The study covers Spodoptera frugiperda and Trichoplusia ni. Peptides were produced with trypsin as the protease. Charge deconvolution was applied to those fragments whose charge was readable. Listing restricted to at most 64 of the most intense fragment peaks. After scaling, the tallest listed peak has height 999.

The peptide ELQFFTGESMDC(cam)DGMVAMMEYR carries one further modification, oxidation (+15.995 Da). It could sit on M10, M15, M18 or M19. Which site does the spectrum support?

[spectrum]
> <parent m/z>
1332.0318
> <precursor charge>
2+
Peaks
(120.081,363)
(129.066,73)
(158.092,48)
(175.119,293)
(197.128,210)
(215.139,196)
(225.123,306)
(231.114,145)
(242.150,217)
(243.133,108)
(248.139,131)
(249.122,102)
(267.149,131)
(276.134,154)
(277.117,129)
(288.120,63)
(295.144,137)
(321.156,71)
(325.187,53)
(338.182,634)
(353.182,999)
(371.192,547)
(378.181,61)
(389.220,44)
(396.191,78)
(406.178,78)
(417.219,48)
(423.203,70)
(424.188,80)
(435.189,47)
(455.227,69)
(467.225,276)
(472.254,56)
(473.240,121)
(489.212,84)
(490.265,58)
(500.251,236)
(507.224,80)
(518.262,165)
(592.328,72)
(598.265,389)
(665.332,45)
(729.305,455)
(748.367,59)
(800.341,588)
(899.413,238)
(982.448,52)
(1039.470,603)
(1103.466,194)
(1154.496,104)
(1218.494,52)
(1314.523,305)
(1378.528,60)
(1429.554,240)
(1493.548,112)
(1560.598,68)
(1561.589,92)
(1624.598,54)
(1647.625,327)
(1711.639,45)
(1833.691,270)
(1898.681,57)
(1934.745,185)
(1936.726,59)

Evidence: y(5) at 729.305, y(6) at 800.341 and y(7) at 899.413. Fits M15. Does not fit M18. Evidence: y(4) at 598.265, y(5) at 729.305 and y(6) at 800.341. Fits M15. Does not fit M19. Evidence: y(9) at 1103.466, y(12) at 1493.548 and b(13) at 1560.598. Fits M15. Does not fit M10. The peptide is ELQFFTGESMDC(cam)DGM(ox)VAMMEYR, with the modification on M15.

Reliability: 99%
Annotated peaks: {"120.081": "immonium F", "158.092": "y(1)-NH3", "175.119": "y(1)", "215.139": "a(2)", "225.123": "b(2)-H2O", "231.114": "FT-H2O internal", "242.150": "LQ internal", "243.133": "b(2)", "248.139": "QF-CO internal", "249.122": "FT internal", "267.149": "FF-CO internal", "276.134": "QF internal", "288.120": "TGE internal", "295.144": "FF internal", "321.156": "y(2)-NH3", "338.182": "y(2)", "353.182": "b(3)-H2O", "371.192": "b(3)", "378.181": "FFT-H2O internal", "389.220": "LQF internal", "396.191": "FFT internal", "423.203": "QFF internal", "435.189": "FTGE internal", "467.225": "y(3)", "490.265": "a(4)", "500.251": "b(4)-H2O", "518.262": "b(4)", "598.265": "y(4)", "665.332": "b(5)", "729.305": "y(5)", "748.367": "b(6)-H2O", "800.341": "y(6)", "899.413": "y(7)", "982.448": "y(8)-CH4SO", "1039.470": "b(9)", "1103.466": "y(9)", "1154.496": "y(10)-CH4SO", "1218.494": "y(10)", "1314.523": "y(11)-CH4SO", "1378.528": "y(11)", "1429.554": "y(12)-CH4SO", "1493.548": "y(12)", "1560.598": "b(13)", "1561.589": "b(13) 13C", "1624.598": "y(13)", "1647.625": "y(14)-CH4SO", "1711.639": "y(14)", "1833.691": "y(16)-CH4SO", "1934.745": "b(17)"}